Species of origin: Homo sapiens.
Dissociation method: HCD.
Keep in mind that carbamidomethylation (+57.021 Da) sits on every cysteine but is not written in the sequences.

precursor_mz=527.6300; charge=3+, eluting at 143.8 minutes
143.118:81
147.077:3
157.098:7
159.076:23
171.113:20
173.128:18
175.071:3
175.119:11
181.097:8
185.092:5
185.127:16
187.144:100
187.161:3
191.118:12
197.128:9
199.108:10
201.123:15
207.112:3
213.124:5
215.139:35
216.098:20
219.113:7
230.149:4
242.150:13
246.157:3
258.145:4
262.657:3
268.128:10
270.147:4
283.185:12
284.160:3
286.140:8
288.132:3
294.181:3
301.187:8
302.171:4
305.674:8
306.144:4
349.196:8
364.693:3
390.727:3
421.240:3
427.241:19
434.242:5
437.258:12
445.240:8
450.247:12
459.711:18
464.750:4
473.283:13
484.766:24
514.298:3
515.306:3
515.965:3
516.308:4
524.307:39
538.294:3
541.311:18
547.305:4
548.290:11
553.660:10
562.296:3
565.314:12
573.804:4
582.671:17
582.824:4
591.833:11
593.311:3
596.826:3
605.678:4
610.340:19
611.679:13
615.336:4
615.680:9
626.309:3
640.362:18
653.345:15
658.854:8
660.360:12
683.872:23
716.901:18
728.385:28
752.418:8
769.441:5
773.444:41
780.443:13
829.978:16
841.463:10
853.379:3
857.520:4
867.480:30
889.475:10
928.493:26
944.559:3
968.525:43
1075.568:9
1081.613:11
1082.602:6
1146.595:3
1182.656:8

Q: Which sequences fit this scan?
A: TLSPTITSGLHNIAR, 0.99

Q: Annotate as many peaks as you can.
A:
* 187.144 = a(2)
* 968.525 = y(9)
* 215.139 = b(2)
* 867.480 = y(8)
* 484.766 = y(9)(2+)
* 683.872 = y(13)(2+)
* 610.340 = y(5)
* 427.241 = y(12)(3+)
* 541.311 = y(10)(2+)
* 640.362 = y(12)(2+)
* 473.283 = y(4)
* 780.443 = y(7)
* 591.833 = y(11)(2+)
* 1081.613 = y(10)
* 175.119 = y(1)
* 268.128 = SPT-H2O internal
* 197.128 = b(2)-H2O
* 1182.656 = y(11)
* 286.140 = SPT internal
* 305.674 = y(5)(2+)
* 434.242 = y(8)(2+)
* 258.145 = SGL internal
* 582.824 = y(11)-H2O(2+)
* 302.171 = b(3)
* 593.311 = y(5)-NH3
* 284.160 = b(3)-H2O
* 246.157 = y(2)
* 390.727 = y(7)(2+)